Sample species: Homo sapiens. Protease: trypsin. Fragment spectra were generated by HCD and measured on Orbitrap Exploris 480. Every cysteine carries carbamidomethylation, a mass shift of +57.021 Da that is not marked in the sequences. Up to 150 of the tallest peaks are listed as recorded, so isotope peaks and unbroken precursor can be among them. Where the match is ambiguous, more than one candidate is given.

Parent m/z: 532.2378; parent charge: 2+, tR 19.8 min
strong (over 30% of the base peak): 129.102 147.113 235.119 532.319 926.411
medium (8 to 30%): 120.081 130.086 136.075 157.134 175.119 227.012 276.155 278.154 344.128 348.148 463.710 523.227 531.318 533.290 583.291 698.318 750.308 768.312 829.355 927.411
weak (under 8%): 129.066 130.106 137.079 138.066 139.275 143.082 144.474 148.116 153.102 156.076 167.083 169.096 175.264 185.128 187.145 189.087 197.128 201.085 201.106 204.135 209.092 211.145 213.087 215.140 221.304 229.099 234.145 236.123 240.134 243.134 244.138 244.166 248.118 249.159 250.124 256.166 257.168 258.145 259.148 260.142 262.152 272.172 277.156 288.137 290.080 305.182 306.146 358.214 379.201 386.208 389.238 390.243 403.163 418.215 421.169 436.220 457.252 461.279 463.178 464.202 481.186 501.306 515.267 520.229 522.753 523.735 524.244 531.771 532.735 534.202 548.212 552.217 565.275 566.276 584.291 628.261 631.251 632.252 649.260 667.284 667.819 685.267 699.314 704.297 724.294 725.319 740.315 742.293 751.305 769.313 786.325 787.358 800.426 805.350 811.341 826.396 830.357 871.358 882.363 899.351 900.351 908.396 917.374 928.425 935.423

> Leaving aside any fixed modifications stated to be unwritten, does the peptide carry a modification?
No, none.

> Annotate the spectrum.
120.081	immonium F
129.102	y1-H2O
130.086	y1-NH3
130.106	y1-H2O isotope
147.113	y1
148.116	y1 isotope
201.106	int PM-CO
229.099	int PM
235.119	b2
236.123	b2 isotope
260.142	y2-H2O
278.154	y2
306.146	int FGT
344.128	int PMD
348.148	b3-H2O
379.201	y3
418.215	y4-H2O
421.169	int DFGT
436.220	y4
463.178	b4-H2O
463.710	y8++
481.186	b4
523.227	parent-H2O++
565.275	y5-H2O
583.291	y5
584.291	y5 isotope
628.261	b5
685.267	b6
698.318	y6
768.312	b7-H2O
769.313	b7-H2O isotope
786.325	b7
811.341	y7-H2O
829.355	y7
830.357	y7 isotope
899.351	b8-H2O
900.351	b8-H2O isotope
908.396	y8-H2O
917.374	b8
926.411	y8
927.411	y8 isotope

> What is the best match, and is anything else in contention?
* HPMDFGTMK | 99%

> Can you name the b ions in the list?
b2, b4, b5, b6, b7 and b8.

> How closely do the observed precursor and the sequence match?
We calculate m/z 532.2386, so the error is -1.5 ppm.